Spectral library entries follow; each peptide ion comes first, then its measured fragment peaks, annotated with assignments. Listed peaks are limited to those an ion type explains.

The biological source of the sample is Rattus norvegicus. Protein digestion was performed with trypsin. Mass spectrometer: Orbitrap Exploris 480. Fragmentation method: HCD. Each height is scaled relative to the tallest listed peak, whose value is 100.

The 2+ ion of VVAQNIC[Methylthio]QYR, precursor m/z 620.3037
171.149 72 a2
175.119 35 y1
199.144 49 b2
615.233 35 y4
728.317 21 y5
842.363 57 y6
1024.431 11 y8-NH3
1041.460 100 y8
P(correct): 0.99

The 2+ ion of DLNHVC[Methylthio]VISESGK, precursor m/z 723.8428
110.071 40 immonium H
129.102 37 y1-H2O
130.086 9 y1-NH3
147.113 26 y1
186.123 7 y2-H2O
201.123 31 a2
204.134 36 y2
229.118 13 b2
237.134 8 internal HV
252.109 11 internal NH
291.166 53 y3
420.209 10 y4
452.224 27 a4
480.220 47 b4
507.243 34 y5
551.294 16 a5
552.762 47 y10²⁺
579.289 40 b5
601.274 10 y11-NH3²⁺
609.784 38 y11²⁺
620.325 21 y6
666.323 8 y12²⁺
714.834 19 prec-H2O²⁺
715.327 57 prec-NH3²⁺
719.390 13 y7
728.282 16 b6
827.354 30 b7
868.390 100 y8
940.436 24 b8
967.458 62 y9
1104.511 25 y10
1138.497 9 b10-H2O
1156.509 8 b10
1218.560 10 y11
P(correct): 0.99

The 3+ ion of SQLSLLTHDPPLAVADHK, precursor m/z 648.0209
110.071 13 immonium H
147.113 6 y1
199.071 10 b2-NH3
201.124 5 internal LS
216.098 100 b2
253.093 9 internal HD
266.161 5 y2-H2O
284.171 27 y2
329.182 10 b3
354.140 9 internal THD
465.264 5 y9-H2O²⁺
470.234 7 y4
474.268 14 y9²⁺
546.784 5 b10²⁺
569.307 6 y5
600.311 9 y11²⁺
640.338 14 y6
650.838 6 y12²⁺
707.373 8 y13²⁺
753.426 5 y7
763.922 6 y14²⁺
798.436 7 y15-H2O²⁺
807.435 36 y15²⁺
850.474 11 y8
854.969 7 y16-H2O²⁺
863.976 53 y16²⁺
929.521 7 y9-H2O
947.531 52 y9
995.512 9 b9
1062.555 12 y10
P(correct): 0.99

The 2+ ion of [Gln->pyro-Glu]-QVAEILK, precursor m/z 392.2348
129.102 69 y1-H2O
130.086 34 y1-NH3
147.113 100 y1
183.113 77 a2
211.108 9 b2
260.197 29 y2
282.146 11 b3
373.281 27 y3
484.315 9 y4-H2O
502.324 18 y4
573.361 46 y5
P(correct): 0.99

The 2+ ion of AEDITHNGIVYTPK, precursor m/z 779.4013
110.071 9 immonium H
129.102 12 y1-H2O
130.086 3 y1-NH3
136.076 11 immonium Y
147.113 14 y1
173.092 7 a2
201.087 8 b2
226.155 15 y2-H2O
244.165 100 y2
316.114 37 b3
330.165 4 internal DIT
345.213 23 y3
401.202 9 a4
429.199 4 b4
476.232 3 b9²⁺
490.263 4 y4-H2O
508.279 9 y4
514.780 15 y9²⁺
530.246 7 b5
556.295 5 y10-H2O²⁺
565.302 16 y10²⁺
607.344 11 y5
621.847 8 y11²⁺
649.299 7 b6-H2O
667.307 11 b6
670.356 3 y12-H2O²⁺
679.359 15 y12²⁺
743.878 3 y13²⁺
770.396 27 prec-H2O²⁺
777.454 11 y7
781.340 10 b7
838.369 8 b8
891.493 22 y8
923.464 6 a9
951.455 25 b9
1010.544 4 y9-H2O
1028.557 25 y9
1050.522 26 b10
1129.597 29 y10
1185.589 4 a11
1213.590 17 b11
1296.623 20 b12-H2O
1314.630 21 b12
1357.727 3 y12
P(correct): 0.99

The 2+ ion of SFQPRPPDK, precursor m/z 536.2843
112.087 2 immonium R-NH3
120.080 6 immonium F
129.102 12 y1-H2O
130.087 8 y1-NH3
147.113 12 y1
207.113 64 a2
235.108 18 b2
254.161 5 internal PR
276.134 5 internal FQ
355.203 2 y6²⁺
363.167 7 b3
410.227 17 y7-H2O²⁺
410.722 22 y7-NH3²⁺
419.231 5 y7²⁺
456.245 5 y4
563.291 4 internal PRPPD
612.351 2 y5
709.399 100 y6
793.396 5 b7-NH3
820.438 8 y7-NH3
837.458 28 y7
925.452 7 b8
P(correct): 0.99